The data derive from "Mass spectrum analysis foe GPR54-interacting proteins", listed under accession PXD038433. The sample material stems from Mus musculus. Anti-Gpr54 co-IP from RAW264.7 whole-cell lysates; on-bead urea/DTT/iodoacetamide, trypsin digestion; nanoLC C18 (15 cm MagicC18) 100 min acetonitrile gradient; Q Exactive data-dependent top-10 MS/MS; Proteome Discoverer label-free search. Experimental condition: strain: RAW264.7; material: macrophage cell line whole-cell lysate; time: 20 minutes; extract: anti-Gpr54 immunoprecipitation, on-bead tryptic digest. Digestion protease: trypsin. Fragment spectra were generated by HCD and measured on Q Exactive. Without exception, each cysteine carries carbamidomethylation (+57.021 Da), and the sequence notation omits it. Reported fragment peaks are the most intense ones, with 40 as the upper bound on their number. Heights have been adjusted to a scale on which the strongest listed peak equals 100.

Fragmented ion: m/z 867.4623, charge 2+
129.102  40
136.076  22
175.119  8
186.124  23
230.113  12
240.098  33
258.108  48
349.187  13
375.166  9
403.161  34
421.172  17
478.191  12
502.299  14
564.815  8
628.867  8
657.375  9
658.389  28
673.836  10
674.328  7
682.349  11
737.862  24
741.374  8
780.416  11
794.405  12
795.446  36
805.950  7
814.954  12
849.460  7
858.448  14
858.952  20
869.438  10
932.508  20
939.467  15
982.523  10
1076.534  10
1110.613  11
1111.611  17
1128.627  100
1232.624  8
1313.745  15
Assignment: (fo)-GATYGKPVHHGVNQLK [good]
Calculated mass: 1732.9009 Da
Bond coverage: 11 of 15
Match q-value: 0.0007
Protein's organism: Mus musculus
Measured neutral mass: 1732.910 Da
Order taken from the database: G1-T3, P7-V8, G11-V12
Ions assigned: 129.102 -> y1-H2O, 136.076 -> imm. Y, 186.124 -> GK internal, 230.113 -> a3, 240.098 -> b3-H2O, 258.108 -> b3, 349.187 -> YGK internal, 403.161 -> b4-H2O, 421.172 -> b4, 478.191 -> b5, 502.299 -> y4, 564.815 -> y10^2, 628.867 -> y11^2, 657.375 -> y12^2, 658.389 -> y6, 673.836 -> b13^2, 737.862 -> b14^2, 794.405 -> b15^2, 795.446 -> y7, 858.448 -> precursor-H2O^2, 858.952 -> precursor-NH3^2, 932.508 -> y8, 939.467 -> b9, 1076.534 -> b10, 1111.611 -> y10-NH3, 1128.627 -> y10, 1232.624 -> b12, 1313.745 -> y12